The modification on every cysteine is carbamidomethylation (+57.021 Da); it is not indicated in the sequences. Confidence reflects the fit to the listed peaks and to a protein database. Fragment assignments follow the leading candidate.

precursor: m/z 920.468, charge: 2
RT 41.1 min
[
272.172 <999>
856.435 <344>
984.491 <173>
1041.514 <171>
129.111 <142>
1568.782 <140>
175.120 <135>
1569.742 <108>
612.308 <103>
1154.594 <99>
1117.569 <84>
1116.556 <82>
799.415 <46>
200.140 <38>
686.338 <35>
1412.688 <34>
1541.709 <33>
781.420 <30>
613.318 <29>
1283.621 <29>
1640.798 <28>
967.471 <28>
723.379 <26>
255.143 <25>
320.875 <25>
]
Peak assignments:
ion	m/z
y1+	175.120
b2+	200.140
y2-NH3+	255.143
y2+	272.172
y5+	612.308
b6+	686.338
b7-H2O+	781.420
b7+	799.415
b8+	856.435
b9-NH3+	967.471
b9+	984.491
y9+	1041.514
y10+	1154.594
y11+	1283.621
y12+	1412.688
y13+	1541.709
b14+	1568.782
y14+	1640.798
Call: AKVEEELGQPFPQDPR - 99%
Modifications: none | Calculated monoisotopic mass: 1838.9163 Da | Matched intensity: 83% | Bond coverage: 11 of 15 | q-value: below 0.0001 | Neutral mass: 1838.921 Da

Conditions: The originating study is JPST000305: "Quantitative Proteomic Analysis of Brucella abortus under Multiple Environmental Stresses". This sample is of Brucella abortus origin. Proteolytic enzyme: trypsin. Source instrument: Q Exactive.